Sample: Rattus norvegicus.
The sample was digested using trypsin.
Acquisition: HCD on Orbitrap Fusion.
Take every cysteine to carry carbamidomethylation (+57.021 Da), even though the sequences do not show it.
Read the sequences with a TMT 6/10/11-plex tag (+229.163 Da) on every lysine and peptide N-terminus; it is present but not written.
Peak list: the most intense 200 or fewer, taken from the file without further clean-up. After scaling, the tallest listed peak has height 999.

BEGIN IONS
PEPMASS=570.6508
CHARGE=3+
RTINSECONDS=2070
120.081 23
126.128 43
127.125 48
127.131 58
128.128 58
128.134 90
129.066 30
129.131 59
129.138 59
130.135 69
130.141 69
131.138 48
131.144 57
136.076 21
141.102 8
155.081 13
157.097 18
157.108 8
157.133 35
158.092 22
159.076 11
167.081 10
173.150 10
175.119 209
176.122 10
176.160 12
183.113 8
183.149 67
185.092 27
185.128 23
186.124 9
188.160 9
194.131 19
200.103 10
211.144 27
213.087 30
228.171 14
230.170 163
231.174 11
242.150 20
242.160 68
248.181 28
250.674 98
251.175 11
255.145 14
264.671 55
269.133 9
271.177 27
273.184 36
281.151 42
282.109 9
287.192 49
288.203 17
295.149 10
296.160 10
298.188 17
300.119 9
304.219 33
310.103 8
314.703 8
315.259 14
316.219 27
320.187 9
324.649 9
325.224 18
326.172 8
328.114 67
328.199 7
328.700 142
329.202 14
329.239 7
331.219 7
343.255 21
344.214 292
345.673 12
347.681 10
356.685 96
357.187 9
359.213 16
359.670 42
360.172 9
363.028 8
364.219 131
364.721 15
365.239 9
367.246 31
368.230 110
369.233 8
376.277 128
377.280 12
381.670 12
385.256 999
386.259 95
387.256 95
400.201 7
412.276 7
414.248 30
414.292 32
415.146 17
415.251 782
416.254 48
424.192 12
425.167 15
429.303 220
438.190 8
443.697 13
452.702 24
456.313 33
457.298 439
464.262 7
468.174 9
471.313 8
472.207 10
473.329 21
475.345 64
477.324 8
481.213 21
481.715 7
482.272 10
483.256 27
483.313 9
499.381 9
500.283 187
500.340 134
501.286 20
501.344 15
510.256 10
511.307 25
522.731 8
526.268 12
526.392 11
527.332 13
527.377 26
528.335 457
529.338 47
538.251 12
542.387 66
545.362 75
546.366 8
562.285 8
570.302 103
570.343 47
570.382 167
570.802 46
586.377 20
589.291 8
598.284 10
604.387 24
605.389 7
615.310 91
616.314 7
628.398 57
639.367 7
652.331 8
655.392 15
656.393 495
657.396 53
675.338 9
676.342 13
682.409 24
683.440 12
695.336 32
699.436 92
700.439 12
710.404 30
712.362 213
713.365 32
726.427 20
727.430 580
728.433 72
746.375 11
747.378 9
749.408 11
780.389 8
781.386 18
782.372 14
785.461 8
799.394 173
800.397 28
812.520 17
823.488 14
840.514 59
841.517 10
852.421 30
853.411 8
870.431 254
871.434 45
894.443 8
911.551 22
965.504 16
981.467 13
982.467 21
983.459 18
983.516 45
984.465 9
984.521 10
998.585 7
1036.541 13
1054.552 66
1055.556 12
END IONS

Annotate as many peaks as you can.
m/z 175.12: y1
m/z 288.20: y2
m/z 385.26: y3
m/z 500.28: y4
m/z 615.31: y5
m/z 712.36: y6
m/z 356.69: y6++
m/z 799.39: y7
m/z 400.20: y7++
m/z 870.43: y8
m/z 983.52: y9
m/z 1054.55: y10
m/z 287.19: b1
m/z 415.25: b2
m/z 528.34: b3
m/z 656.39: b4
m/z 727.43: b5
m/z 840.51: b6
m/z 911.55: b7
m/z 998.59: b8
m/z 157.11: y1-H2O
m/z 158.09: y1-NH3
m/z 271.18: y2-NH3
m/z 367.25: y3-H2O
m/z 368.23: y3-NH3
m/z 482.27: y4-H2O
m/z 483.26: y4-NH3
m/z 598.28: y5-NH3
m/z 695.34: y6-NH3
m/z 347.68: y6-H2O++
m/z 781.39: y7-H2O
m/z 782.37: y7-NH3
m/z 852.42: y8-H2O
m/z 853.41: y8-NH3
m/z 965.50: y9-H2O
m/z 1036.54: y10-H2O
m/z 511.31: b3-NH3
m/z 639.37: b4-NH3
m/z 710.40: b5-NH3
m/z 823.49: b6-NH3
m/z 387.26: a2
m/z 500.34: a3
m/z 628.40: a4
m/z 699.44: a5
m/z 812.52: a6
m/z 157.10: SP-CO internal
m/z 157.13: AL-CO internal
m/z 159.08: AS internal
m/z 167.08: SP-H2O internal
m/z 183.15: PI-CO internal
m/z 185.09: SP internal
m/z 185.13: AL internal
m/z 200.10: QA internal
m/z 211.14: PI internal
m/z 213.09: PD internal
m/z 242.15: QI internal
m/z 282.11: SPD-H2O internal
m/z 300.12: SPD internal
m/z 326.17: DPI internal
m/z 328.11: PDD internal
m/z 415.15: SPDD internal
m/z 425.17: PDDP internal
m/z 538.25: PDDPI internal
m/z 230.17: whole tag
m/z 126.13: reporter ion
m/z 127.13: reporter ion
m/z 127.13: reporter ion
m/z 128.13: reporter ion
m/z 128.13: reporter ion
m/z 129.13: reporter ion
m/z 129.14: reporter ion
m/z 130.14: reporter ion
m/z 130.14: reporter ion
m/z 131.14: reporter ion
m/z 131.14: reporter ion
m/z 176.12: y1 isotope
m/z 231.17: whole tag isotope
m/z 357.19: y6++ isotope
m/z 369.23: y3-NH3 isotope
m/z 386.26: y3 isotope
m/z 416.25: b2 isotope
m/z 501.29: y4 isotope
m/z 501.34: a3 isotope
m/z 529.34: b3 isotope
m/z 616.31: y5 isotope
m/z 657.40: b4 isotope
m/z 700.44: a5 isotope
m/z 713.37: y6 isotope
m/z 728.43: b5 isotope
m/z 800.40: y7 isotope
m/z 841.52: b6 isotope
m/z 871.43: y8 isotope
m/z 984.52: y9 isotope
m/z 1055.56: y10 isotope

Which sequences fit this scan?
* GQIQALASPDDPIR	99%